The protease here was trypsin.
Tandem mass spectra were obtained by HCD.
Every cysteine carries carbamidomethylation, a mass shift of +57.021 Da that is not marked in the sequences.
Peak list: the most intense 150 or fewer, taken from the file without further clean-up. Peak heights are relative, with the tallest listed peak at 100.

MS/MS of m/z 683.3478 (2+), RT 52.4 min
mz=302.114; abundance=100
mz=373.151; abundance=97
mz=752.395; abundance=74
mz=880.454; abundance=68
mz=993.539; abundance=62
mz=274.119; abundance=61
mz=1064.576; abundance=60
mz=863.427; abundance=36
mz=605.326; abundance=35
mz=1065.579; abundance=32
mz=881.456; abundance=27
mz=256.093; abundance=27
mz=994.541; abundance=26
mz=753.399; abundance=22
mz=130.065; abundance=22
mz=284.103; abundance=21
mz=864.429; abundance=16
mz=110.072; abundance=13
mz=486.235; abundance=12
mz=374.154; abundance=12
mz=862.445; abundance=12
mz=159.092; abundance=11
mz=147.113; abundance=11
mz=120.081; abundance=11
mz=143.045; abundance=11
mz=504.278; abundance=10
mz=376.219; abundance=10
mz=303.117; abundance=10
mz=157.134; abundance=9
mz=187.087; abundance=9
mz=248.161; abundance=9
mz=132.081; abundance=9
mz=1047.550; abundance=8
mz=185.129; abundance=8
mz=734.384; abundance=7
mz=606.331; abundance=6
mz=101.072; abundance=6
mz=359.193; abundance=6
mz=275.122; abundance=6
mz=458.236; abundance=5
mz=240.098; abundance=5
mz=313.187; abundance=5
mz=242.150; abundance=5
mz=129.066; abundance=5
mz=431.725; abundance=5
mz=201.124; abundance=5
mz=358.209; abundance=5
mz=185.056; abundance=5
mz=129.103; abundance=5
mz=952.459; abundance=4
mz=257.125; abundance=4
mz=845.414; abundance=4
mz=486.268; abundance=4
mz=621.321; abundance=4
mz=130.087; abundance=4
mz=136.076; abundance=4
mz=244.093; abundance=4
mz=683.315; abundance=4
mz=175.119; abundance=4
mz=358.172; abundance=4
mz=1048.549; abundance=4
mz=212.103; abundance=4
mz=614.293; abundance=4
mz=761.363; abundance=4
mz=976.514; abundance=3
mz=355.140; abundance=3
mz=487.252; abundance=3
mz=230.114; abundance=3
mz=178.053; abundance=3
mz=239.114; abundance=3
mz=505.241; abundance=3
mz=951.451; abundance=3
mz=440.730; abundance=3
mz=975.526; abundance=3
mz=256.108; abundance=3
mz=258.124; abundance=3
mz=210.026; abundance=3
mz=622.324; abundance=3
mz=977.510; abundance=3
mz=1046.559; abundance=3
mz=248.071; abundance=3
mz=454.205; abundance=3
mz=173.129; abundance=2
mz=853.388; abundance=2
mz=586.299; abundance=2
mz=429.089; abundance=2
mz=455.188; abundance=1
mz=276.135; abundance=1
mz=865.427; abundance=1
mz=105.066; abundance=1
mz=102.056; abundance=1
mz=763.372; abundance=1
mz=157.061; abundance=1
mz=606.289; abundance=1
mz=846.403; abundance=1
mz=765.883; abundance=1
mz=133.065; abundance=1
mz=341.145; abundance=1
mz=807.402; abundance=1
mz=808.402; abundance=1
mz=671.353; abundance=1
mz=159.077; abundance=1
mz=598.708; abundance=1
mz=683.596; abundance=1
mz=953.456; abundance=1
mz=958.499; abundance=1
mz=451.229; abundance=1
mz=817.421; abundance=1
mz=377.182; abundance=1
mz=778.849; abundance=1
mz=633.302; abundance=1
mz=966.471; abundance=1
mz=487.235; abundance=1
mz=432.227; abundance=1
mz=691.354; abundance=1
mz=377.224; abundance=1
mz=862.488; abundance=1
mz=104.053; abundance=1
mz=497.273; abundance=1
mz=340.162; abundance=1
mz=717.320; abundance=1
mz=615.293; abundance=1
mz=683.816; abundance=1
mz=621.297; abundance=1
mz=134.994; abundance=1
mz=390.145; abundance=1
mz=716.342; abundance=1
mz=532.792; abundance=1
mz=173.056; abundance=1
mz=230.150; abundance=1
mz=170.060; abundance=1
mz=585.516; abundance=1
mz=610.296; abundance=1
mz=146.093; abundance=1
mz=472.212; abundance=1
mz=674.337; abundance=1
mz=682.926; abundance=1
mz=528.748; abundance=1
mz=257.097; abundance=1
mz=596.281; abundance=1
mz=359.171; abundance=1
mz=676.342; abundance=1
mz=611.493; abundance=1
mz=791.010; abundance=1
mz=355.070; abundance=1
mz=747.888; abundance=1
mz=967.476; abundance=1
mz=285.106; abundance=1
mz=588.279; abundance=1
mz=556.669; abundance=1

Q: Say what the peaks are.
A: y1 = 147.113; y2 = 248.161; y3 = 376.219; y4 = 504.278; y5 = 605.326; y6 = 752.395; y7 = 880.454; y7++ = 440.730; y8 = 993.539; y8++ = 497.273; y9 = 1064.576; y9++ = 532.792; b2 = 302.114; b3 = 373.151; b4 = 486.235; b5 = 614.293; b6 = 761.363; y1-H2O = 129.103; y1-NH3 = 130.087; y2-H2O = 230.150; y3-H2O = 358.209; y3-NH3 = 359.193; y4-H2O = 486.268; y4-NH3 = 487.252; y6-H2O = 734.384; y7-H2O = 862.445; y7-NH3 = 863.427; y7-H2O++ = 431.725; y8-H2O = 975.526; y8-NH3 = 976.514; y9-H2O = 1046.559; y9-NH3 = 1047.550; b2-H2O = 284.103; b3-H2O = 355.140; b5-H2O = 596.281; a2 = 274.119; a5 = 586.299; precursor-H2O++ = 674.337; AL-CO internal = 157.134; AL internal = 185.129; TQ-H2O internal = 212.103; TQ internal = 230.114; LQ internal = 242.150; QQ internal = 257.125; WA internal = 258.124; QF internal = 276.135; ALQ internal = 313.187; TQQ-H2O internal = 340.162; TQQ internal = 358.172; QFT-H2O internal = 359.171; QFT internal = 377.182; QFTQ internal = 505.241; immonium Q = 101.072; immonium F = 120.081; immonium W = 159.092; a2 13C = 275.122; b2-H2O 13C = 285.106; b2 13C = 303.117; b3 13C = 374.154; y3 13C = 377.224; y7-H2O++ 13C = 432.227; b4 13C = 487.235; y5 13C = 606.331; b5 13C = 615.293; y6 13C = 753.399; y7-NH3 13C = 864.429; y7-NH3 13C2 = 865.427; y7 13C = 881.456; y8-NH3 13C = 977.510; y8 13C = 994.541; y9-NH3 13C = 1048.549; y9 13C = 1065.579

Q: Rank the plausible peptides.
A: DWALQFTQQTK (very high, 99%)

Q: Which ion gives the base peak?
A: The peak at m/z 302.114 is the ion b2, which here means the first 2 residues (DW), charge 1+.

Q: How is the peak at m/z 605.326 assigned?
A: m/z 605.326, ion y5, the last 5 residues (TQQTK), charge 1+.

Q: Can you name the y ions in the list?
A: y1, y2, y3, y4, y5, y6, y7, y8 and y9.